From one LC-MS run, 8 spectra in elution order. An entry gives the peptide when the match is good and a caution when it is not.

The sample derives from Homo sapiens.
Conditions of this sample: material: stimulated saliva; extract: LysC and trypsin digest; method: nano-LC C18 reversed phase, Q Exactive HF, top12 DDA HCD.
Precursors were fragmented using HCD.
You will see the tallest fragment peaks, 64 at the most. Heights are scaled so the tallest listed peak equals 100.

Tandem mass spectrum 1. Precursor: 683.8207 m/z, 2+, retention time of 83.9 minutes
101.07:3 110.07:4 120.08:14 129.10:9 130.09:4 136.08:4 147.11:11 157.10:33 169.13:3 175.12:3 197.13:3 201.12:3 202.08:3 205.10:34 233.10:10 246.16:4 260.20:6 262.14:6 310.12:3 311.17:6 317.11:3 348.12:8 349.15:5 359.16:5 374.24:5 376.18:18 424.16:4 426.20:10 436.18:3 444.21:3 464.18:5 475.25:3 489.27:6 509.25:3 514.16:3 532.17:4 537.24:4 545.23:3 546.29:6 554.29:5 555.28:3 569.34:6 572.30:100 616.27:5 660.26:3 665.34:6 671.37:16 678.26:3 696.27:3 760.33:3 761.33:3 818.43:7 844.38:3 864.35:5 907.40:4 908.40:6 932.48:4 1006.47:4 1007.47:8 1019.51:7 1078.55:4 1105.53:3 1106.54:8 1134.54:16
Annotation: {"immonium F": 120.08, "y1-H2O": 129.10, "y1-NH3": 130.09, "y1": 147.11, "internal VP-CO": 169.13, "internal VP": 197.13, "internal SN": 202.08, "a2": 205.10, "b2": 233.10, "y2": 262.14, "internal PVN": 311.17, "internal DSN": 317.11, "b3": 348.12, "internal SNF": 349.15, "y3-NH3": 359.16, "y3": 376.18, "internal PVND": 426.20, "internal DSNF": 464.18, "y4": 475.25, "b5-NH3": 532.17, "y5-H2O": 554.29, "y5-NH3": 555.28, "y5": 572.30, "y6": 671.37, "b6-H2O": 678.26, "b6": 696.27, "y7": 818.43, "y8": 932.48, "y9": 1019.51, "y10": 1134.54}
Match: TMDSNFVPVNDK [0.99]

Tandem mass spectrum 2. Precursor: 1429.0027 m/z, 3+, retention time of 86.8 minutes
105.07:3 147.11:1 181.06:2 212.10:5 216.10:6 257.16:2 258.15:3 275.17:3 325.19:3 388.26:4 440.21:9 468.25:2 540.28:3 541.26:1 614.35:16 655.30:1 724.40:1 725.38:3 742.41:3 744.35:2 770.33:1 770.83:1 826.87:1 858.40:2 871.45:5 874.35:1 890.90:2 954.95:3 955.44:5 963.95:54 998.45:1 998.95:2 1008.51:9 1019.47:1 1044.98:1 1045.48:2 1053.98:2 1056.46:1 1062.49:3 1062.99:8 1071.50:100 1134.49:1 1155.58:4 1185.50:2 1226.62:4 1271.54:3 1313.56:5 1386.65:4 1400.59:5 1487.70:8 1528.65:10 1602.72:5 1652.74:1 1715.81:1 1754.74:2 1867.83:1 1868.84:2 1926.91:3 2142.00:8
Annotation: {"y1": 147.11, "internal PN": 212.10, "internal SQ": 216.10, "y2-H2O": 257.16, "y2-NH3": 258.15, "y2": 275.17, "internal PNL": 325.19, "y3": 388.26, "internal PNLD": 440.21, "internal QPEL": 468.25, "internal PNLDT": 541.26, "y5": 614.35, "y6-H2O": 724.40, "y6-NH3": 725.38, "y6": 742.41, "y12++": 744.35, "y14++": 858.40, "y7": 871.45, "y16-H2O++": 954.95, "y16-NH3++": 955.44, "y16++": 963.95, "y8": 1008.51, "y17-NH3++": 1019.47, "y18-H2O++": 1062.49, "y18-NH3++": 1062.99, "y18++": 1071.50, "y9": 1155.58, "y10": 1226.62, "y11": 1386.65, "y12": 1487.70, "y13": 1602.72, "y14": 1715.81, "y16": 1926.91, "y18": 2142.00}
Match: VGGVN(deam)YFFDVEVGRTIC(cam)TKSQPNLDTC(cam)AFHEQPELQK [0.45]; VGGVNYFFDVEVGRTIC(cam)TKSQPNLDTC(cam)AFHEQPELQK via the M+1 peak [0.35]; VGGVNYFFDVEVGRTIC(cam)TKSQ(deam)PNLDTC(cam)AFHEQPELQK [0.05]

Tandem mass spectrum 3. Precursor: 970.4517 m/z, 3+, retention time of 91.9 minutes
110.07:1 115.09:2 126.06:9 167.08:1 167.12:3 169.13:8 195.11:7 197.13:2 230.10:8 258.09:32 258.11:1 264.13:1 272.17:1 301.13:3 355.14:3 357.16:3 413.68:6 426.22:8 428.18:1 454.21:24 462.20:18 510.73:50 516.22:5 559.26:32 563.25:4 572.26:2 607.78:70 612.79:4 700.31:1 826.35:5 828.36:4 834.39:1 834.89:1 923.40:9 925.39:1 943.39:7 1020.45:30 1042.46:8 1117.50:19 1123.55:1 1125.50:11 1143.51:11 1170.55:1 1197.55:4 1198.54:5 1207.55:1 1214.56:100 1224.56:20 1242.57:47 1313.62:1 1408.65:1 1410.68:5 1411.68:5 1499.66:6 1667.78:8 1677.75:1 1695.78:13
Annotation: {"immonium H": 110.07, "internal PP-CO": 167.12, "internal VP-CO": 169.13, "internal PP": 195.11, "internal VP": 197.13, "internal PC(cam)-CO": 230.10, "internal PC(cam)": 258.09, "y2": 272.17, "b2": 301.13, "internal PC(cam)P": 355.14, "internal VPC(cam)": 357.16, "y6++": 413.68, "internal PSQD": 428.18, "internal VPC(cam)P": 454.21, "y7++": 462.20, "y8++": 510.73, "b4": 516.22, "y9++": 559.26, "b10-H2O++": 563.25, "b10++": 572.26, "y10++": 607.78, "b11-H2O++": 612.79, "b6": 700.31, "y6": 826.35, "b7": 828.36, "y14++": 834.39, "y14++ iso1": 834.89, "y7": 923.40, "b8": 943.39, "y8": 1020.45, "b9": 1042.46, "y9": 1117.50, "b10-H2O": 1125.50, "b10": 1143.51, "y10": 1214.56, "b11-H2O": 1224.56, "b11": 1242.57, "y11": 1313.62, "y12": 1410.68, "y12 iso1": 1411.68, "b13": 1499.66, "a15": 1667.78, "b15": 1695.78}
Match: HYTNPSQDVTVPC(cam)PVPPPPPC(cam)C(cam)HPR [0.99]

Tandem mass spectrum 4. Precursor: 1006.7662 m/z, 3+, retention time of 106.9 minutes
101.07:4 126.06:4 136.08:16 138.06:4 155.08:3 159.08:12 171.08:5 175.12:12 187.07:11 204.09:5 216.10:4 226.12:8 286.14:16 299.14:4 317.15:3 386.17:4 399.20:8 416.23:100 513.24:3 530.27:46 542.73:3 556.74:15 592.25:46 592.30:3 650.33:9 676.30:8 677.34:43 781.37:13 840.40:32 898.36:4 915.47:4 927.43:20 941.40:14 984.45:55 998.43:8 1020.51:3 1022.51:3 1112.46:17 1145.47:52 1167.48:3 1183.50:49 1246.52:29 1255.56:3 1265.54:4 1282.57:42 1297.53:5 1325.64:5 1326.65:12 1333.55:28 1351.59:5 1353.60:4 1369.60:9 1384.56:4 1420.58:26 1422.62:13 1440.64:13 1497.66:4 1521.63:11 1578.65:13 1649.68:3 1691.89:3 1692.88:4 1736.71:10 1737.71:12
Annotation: {"immonium Y": 136.08, "internal PG": 155.08, "a2": 159.08, "y1": 175.12, "b2": 187.07, "internal SAG": 216.10, "b3": 286.14, "internal SAGT": 317.15, "y4-NH3": 399.20, "y4": 416.23, "y5-H2O": 513.24, "b10++": 556.74, "b11++": 592.25, "b6": 650.33, "b13-H2O++": 676.30, "b7": 781.37, "b8": 941.40, "b9": 998.43, "b10": 1112.46, "y10": 1145.47, "b11": 1183.50, "y11": 1246.52, "b12-NH3": 1265.54, "b12": 1282.57, "y12": 1333.55, "b13-H2O": 1351.59, "b13": 1369.60, "y13": 1420.58, "b14-H2O": 1422.62, "b14": 1440.64, "b15": 1497.66, "y14": 1521.63, "y15": 1578.65, "y16": 1649.68, "y17": 1736.71, "y17 iso1": 1737.71}
Match: DAVINHMC(cam)GNAVSAGTSSTC(cam)GSYFN(deam)PGSR [0.95]; DAVINHMC(cam)GNAVSAGTSSTC(cam)GSYFNPGSR via the M+1 peak [0.05]
Either deamidation, or the instrument picked a heavier isotope.

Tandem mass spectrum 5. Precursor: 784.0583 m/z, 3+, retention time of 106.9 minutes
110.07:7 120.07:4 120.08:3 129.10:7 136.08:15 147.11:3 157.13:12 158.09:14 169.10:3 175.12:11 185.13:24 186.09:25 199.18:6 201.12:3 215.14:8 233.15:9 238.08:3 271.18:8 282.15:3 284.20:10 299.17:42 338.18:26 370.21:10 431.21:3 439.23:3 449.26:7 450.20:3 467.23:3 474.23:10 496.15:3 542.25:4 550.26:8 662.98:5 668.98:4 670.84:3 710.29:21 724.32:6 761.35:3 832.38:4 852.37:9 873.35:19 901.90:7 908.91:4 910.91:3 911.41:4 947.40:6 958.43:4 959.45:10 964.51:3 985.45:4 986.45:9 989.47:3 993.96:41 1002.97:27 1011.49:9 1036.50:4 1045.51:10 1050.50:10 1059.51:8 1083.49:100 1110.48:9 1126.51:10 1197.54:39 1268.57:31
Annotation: {"immonium H": 110.07, "immonium Y": 136.08, "internal AL-CO": 157.13, "y1-NH3": 158.09, "y1": 175.12, "internal AL": 185.13, "internal NA": 186.09, "internal NAL": 299.17, "y2": 338.18, "internal NALA": 370.21, "y8++": 542.25, "y4": 550.26, "y5": 710.29, "y6": 873.35, "y7": 986.45, "y8": 1083.49, "y9": 1197.54, "y10": 1268.57}
Match: LHAAAYRNALANPLYC(cam)PDYR via the M+1 peak [0.65]; LHAAAYRN(deam)ALANPLYC(cam)PDYR [0.20]
Either deamidation, or the instrument picked a heavier isotope.

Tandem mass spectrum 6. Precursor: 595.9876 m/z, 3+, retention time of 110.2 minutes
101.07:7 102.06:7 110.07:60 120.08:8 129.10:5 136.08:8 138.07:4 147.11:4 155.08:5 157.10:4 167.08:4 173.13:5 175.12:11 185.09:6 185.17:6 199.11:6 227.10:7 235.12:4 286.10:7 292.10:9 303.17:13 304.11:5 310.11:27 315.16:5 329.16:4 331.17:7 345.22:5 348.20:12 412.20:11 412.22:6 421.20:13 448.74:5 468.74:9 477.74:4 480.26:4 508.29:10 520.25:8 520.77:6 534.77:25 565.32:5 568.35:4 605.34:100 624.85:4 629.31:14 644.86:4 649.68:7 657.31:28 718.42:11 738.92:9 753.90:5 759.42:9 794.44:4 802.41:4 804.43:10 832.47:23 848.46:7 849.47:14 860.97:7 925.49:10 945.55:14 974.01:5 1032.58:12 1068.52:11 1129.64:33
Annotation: {"immonium H": 110.07, "immonium Y": 136.08, "internal PS-CO": 157.10, "internal PS-H2O": 167.08, "y1": 175.12, "internal PS": 185.09, "internal HP": 235.12, "b3-H2O": 292.10, "y5++": 303.17, "b3": 310.11, "internal SLN": 315.16, "b6++": 329.16, "y3": 345.22, "internal HPL": 348.20, "b8-H2O++": 412.20, "internal PSLN": 412.22, "b8++": 421.20, "b9-H2O++": 468.74, "b9++": 477.74, "y4": 508.29, "b5": 520.25, "b10++": 534.77, "y10++": 565.32, "y5": 605.34, "y11-H2O++": 624.85, "a6": 629.31, "b6": 657.31, "y6": 718.42, "y13++": 738.92, "y7": 832.47, "y8": 945.55, "y9": 1032.58, "b10": 1068.52, "y10": 1129.64}
Match: DGHPLHPSLNIPYGIR [0.99]

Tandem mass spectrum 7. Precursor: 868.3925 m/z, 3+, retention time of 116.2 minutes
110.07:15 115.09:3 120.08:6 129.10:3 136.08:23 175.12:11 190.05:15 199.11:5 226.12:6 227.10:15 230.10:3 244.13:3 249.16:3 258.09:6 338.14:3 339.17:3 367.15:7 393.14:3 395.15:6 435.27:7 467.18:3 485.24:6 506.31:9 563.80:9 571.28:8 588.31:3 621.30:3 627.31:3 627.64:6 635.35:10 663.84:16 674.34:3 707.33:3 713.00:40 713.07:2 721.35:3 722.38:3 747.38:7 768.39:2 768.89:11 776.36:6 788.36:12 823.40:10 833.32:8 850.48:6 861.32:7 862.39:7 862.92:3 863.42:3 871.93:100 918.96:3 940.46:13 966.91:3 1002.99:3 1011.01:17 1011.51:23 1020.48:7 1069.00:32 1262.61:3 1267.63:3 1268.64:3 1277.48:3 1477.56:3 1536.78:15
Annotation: {"immonium H": 110.07, "immonium F": 120.08, "immonium Y": 136.08, "y1": 175.12, "internal EP-CO": 199.11, "internal EP": 227.10, "internal PC(cam)-CO": 230.10, "internal PC(cam)": 258.09, "b3": 338.14, "internal PC(cam)H": 395.15, "b4": 467.18, "y9++": 563.80, "y11++": 663.84, "y12++": 721.35, "y20+++": 788.36, "y14++": 823.40, "a7": 833.32, "b7": 861.32, "prec-H2O+++": 862.39, "y15-H2O++": 862.92, "y15-NH3++": 863.42, "y15++": 871.93, "y16++": 940.46, "y17++": 1020.48, "y18++": 1069.00, "b11": 1277.48, "b13": 1477.56}
Match: (pyro)-QEPEPC(cam)HPGFDAESYTFTVPRR [0.90]

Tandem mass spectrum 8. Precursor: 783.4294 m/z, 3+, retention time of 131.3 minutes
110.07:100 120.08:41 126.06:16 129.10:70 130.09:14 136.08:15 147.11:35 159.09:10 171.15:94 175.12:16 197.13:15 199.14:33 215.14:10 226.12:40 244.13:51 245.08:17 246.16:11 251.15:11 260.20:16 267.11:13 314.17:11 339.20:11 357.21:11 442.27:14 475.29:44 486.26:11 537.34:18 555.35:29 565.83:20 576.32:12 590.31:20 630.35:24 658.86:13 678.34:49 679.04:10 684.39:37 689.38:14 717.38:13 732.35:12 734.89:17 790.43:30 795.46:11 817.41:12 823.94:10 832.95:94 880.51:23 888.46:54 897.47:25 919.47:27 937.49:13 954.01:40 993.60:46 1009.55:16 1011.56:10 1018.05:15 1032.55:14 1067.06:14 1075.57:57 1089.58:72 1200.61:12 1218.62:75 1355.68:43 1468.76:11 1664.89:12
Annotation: {"immonium H": 110.07, "y1-H2O": 129.10, "y1-NH3": 130.09, "y1": 147.11, "a2": 171.15, "internal PV": 197.13, "b2": 199.14, "internal TL": 215.14, "internal DK": 244.13, "internal LH": 251.15, "y2": 260.20, "internal HE": 267.11, "b3": 314.17, "internal DKL": 357.21, "b4": 442.27, "y4": 475.29, "internal DKLE": 486.26, "b5-H2O": 537.34, "b5": 555.35, "b10++": 565.83, "internal PVLHE": 576.32, "y5": 590.31, "b11++": 630.35, "b12++": 658.86, "y12++": 678.34, "y18+++": 679.04, "b6": 684.39, "y6": 689.38, "y19+++": 717.38, "y13++": 734.89, "y7": 790.43, "y15-H2O++": 823.94, "y15++": 832.95, "b8": 880.51, "y16-H2O++": 888.46, "y16++": 897.47, "y8": 919.47, "b17++": 937.49, "y17++": 954.01, "b9": 993.60, "y18-NH3++": 1009.55, "y18++": 1018.05, "y9": 1032.55, "y19-NH3++": 1067.06, "y19++": 1075.57, "y10": 1089.58, "y11-H2O": 1200.61, "y11": 1218.62, "y12": 1355.68, "y13": 1468.76, "y15": 1664.89}
Match: VVDKLEPVLHEGLETVDNTLK [0.99]